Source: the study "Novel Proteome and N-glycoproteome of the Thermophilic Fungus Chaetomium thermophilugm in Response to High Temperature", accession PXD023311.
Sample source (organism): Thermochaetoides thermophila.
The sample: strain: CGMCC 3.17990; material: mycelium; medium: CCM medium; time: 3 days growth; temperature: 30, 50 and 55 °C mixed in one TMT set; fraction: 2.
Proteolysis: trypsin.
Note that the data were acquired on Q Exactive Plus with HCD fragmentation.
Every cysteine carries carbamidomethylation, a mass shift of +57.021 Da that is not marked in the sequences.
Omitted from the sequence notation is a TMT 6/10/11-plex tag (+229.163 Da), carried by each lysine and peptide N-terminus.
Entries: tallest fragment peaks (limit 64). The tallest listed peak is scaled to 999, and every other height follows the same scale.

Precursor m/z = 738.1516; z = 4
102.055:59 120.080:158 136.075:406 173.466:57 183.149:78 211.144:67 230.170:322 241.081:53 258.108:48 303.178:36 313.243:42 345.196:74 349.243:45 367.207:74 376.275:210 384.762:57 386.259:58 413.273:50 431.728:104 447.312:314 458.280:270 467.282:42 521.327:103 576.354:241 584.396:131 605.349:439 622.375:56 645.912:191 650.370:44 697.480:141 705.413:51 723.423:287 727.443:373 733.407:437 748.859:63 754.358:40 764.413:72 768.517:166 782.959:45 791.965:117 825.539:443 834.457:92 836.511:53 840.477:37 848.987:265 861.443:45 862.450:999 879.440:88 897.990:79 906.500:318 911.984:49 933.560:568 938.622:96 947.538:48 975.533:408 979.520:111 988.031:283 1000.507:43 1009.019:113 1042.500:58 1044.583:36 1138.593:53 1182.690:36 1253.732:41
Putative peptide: DIFQELYDNEYKPLFEAK (99%)
Elemental formula: C130[13C]12H212N25[15N]3O39; Monoisotopic mass: 2948.5780 Da; Precursor mass error: -0.2 ppm; Cleavages seen: 17 of 17; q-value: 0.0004; Protein match: Isocitrate dehydrogenase [NADP] (CTHT_0046180, G0S9K2); Protein positions: 293-310; Observed mass: 2948.577 Da; Order not fixed by the main ion series: none
Assigned peaks: 102.06 (immonium E), 120.08 (immonium F), 136.08 (immonium Y), 183.15 (int(PL-CO)), 211.14 (int(PL)), 230.17 (tag ion), 258.11 (int(QE)), 345.20 (b(1)), 376.28 (y(1)), 447.31 (y(2)), 458.28 (b(2)), 467.28 (y(6)^2+), 521.33 (int(YK)), 576.35 (y(3)), 605.35 (b(3)), 645.91 (y(7)^2+), 650.37 (int(EYK)), 705.41 (y(4)-H2O), 723.42 (y(4)), 727.44 (y(8)^2+), 733.41 (b(4)), 764.41 (int(NEYK)), 782.96 (y(9)-H2O^2+), 791.97 (y(9)^2+), 834.46 (a(5)), 836.51 (y(5)), 840.48 (y(10)-NH3^2+), 848.99 (y(10)^2+), 862.45 (b(5)), 897.99 (y(11)-NH3^2+), 906.50 (y(11)^2+), 933.56 (y(6)), 947.54 (a(6)), 975.53 (b(6)), 979.52 (y(12)-NH3^2+), 988.03 (y(12)^2+), 1000.51 (b(12)-NH3^2+), 1009.02 (b(12)^2+), 1138.59 (b(7))